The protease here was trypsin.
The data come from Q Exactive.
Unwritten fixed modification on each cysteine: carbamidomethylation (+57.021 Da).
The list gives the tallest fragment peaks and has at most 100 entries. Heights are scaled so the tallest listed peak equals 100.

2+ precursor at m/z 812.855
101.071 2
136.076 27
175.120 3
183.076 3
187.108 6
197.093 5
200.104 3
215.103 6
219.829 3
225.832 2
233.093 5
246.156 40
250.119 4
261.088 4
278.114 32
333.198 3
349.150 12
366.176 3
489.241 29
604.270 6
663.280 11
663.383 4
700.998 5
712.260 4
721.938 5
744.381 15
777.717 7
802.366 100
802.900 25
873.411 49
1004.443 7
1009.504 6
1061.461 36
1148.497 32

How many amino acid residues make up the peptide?
The peptide has 16 residues.

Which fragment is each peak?
101.071 [immonium Q] | 136.076 [immonium Y] | 175.120 [y1] | 200.104 [int(AQ)] | 246.156 [y2] | 250.119 [a2] | 261.088 [b2-NH3] | 278.114 [b2] | 349.150 [b3] | 489.241 [y5] | 604.270 [y6] | 802.366 [y8] | 873.411 [y9] | 1004.443 [y10] | 1061.461 [y11] | 1148.497 [y12]

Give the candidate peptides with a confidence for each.
YNAQSGMAPTN[+0.9840]GADAR
Probability: 0.99
Other possibilities: -

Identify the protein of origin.
RING-type E3 ubiquitin transferase (Kpc1, Q9VFC4), residues 291 to 306.

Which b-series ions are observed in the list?
b2 and b3.